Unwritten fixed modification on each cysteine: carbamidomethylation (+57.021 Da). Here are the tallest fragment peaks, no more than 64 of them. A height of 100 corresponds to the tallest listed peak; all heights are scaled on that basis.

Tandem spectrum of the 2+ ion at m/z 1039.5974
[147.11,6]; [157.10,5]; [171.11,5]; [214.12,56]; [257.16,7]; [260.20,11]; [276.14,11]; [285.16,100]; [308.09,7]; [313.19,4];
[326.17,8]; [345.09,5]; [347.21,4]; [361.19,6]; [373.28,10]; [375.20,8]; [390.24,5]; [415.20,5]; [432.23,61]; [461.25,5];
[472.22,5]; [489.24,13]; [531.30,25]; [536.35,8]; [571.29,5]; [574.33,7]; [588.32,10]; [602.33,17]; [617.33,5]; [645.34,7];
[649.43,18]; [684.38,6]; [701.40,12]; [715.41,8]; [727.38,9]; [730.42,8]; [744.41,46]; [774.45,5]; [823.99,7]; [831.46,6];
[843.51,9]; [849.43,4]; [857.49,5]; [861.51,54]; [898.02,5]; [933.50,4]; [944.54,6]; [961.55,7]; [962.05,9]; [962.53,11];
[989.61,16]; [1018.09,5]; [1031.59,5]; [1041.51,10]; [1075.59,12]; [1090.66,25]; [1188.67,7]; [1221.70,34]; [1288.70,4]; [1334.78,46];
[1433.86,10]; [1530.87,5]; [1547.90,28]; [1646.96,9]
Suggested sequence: (+43.01)-IGAFVNVLMTKPDLYLLK (probable, 90%)
Calculated monoisotopic mass: 2077.1646 Da | Share of listed intensity explained: 80% | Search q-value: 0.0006 | Observed mass: 2077.180 Da | Order not shown by the fragments: P12-D13
Marked peaks:
ion	m/z
y1	147.11
y2	260.20
y3	373.28
y4	536.35
y5	649.43
y7	861.51
y8	989.61
y9	1090.66
y10	1221.70
y11	1334.78
y12	1433.86
y13	1547.90
y13^2+	774.45
y14	1646.96
y14^2+	823.99
y17^2+	961.55
b1	157.10
b2	214.12
b3	285.16
b4	432.23
b5	531.30
b6	645.34
b7	744.41
b8	857.49
y7-H2O	843.51
y13-NH3	1530.87
b7-NH3	727.38
a3	257.16
internal-GAF	276.14
internal-VNV	313.19
internal-PDL	326.17
internal-FVN	361.19
internal-GAFV	375.20
internal-LYL	390.24
internal-PDLYL	602.33
internal-PDLYLL	715.41
y17^2+ iso1	962.05

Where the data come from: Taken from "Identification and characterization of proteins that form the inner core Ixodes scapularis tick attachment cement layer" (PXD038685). The study's record names Ixodes scapularis and Oryctolagus cuniculus. The study identifies proteins forming the inner core layer of Ixodes scapularis attachment cement, aiming to find targets whose disruption would prevent tick feeding. Cement was isolated by laser-capture microdissection from cryosections of rabbit skin biopsies at sites where adult female ticks had been attached for 6 h or 24 h, and proteins were identified by LC-MS/MS, with unfed tick mouthparts used for comparison. Experimental condition: extract: urea protein extract, trypsin digest. The peptides result from digestion with trypsin. For these measurements the instrument was Q Exactive HF.